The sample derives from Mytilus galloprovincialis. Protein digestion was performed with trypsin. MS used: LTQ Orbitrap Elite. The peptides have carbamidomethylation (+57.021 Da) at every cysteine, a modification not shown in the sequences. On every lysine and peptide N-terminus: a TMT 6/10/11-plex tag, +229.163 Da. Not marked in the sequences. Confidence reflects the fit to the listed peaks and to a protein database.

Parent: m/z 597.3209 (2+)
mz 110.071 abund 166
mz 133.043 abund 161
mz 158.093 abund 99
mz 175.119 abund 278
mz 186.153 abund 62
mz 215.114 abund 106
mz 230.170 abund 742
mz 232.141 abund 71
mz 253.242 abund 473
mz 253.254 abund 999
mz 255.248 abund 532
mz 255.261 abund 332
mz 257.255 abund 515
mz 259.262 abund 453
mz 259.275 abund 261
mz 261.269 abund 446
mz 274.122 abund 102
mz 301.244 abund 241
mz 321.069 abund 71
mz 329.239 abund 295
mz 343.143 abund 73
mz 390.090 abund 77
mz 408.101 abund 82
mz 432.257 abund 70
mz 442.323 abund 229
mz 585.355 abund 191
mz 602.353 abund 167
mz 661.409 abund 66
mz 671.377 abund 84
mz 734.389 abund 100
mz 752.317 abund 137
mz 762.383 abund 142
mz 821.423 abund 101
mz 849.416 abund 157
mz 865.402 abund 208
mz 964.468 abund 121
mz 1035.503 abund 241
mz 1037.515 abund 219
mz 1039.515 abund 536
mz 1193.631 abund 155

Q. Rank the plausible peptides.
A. VICCSIGR, 99%

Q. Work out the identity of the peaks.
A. 133.043 is immonium C(cam), 158.093 is y1-NH3, 175.119 is y1, 215.114 is y2-NH3, 230.170 is whole tag, 232.141 is y2, 301.244 is a1, 329.239 is b1, 390.090 is int CCS-H2O, 408.101 is int CCS, 432.257 is y4, 442.323 is b2, 602.353 is b3, 734.389 is a4, 752.317 is y6, 762.383 is b4, 821.423 is a5, 849.416 is b5, 865.402 is y7, 1193.631 is parent